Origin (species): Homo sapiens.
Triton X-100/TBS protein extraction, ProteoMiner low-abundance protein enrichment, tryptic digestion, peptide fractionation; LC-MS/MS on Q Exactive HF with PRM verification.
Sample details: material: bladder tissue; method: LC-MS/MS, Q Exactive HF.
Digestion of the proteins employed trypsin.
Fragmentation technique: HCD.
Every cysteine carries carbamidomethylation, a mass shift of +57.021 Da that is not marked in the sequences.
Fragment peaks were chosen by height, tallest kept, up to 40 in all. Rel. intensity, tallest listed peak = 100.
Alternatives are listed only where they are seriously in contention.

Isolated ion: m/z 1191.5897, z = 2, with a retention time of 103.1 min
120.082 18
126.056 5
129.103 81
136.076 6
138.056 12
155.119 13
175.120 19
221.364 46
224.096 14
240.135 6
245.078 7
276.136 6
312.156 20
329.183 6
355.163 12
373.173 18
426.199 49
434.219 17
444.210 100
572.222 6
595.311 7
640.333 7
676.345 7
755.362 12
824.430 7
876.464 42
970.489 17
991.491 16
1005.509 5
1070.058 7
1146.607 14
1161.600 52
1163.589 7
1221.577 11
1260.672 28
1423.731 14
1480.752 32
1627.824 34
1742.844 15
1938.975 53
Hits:
- N[Deamidated]EKAPVDFGYVGIDSILEQMR: confident
Elemental formula: C105H164N26O35S | Mass error: +3.2 ppm | Explained intensity: 71% | Cleavages seen: 14 of 20 | Protein match: Septin-9 (SEPTIN9, Q9UHD8) | Taxon: Homo sapiens
Fragment ions: 444.210 [b4], 1938.975 [y17], 1161.600 [y10], 426.199 [b4-H2O], 876.464 [y7], 1627.824 [y14], 1480.752 [y13], 1260.672 [y11], 312.156 [internal PVD], 175.120 [y1], 120.082 [immonium F], 373.173 [b3], 434.219 [y3], 991.491 [y8], 1742.844 [y15], 1423.731 [y12], 755.362 [b7], 355.163 [b3-H2O], 1221.577 [b11], 245.078 [b2], 676.345 [y5], 640.333 [b6], 329.183 [internal EKA], 136.076 [immonium Y], 1005.509 [y18++]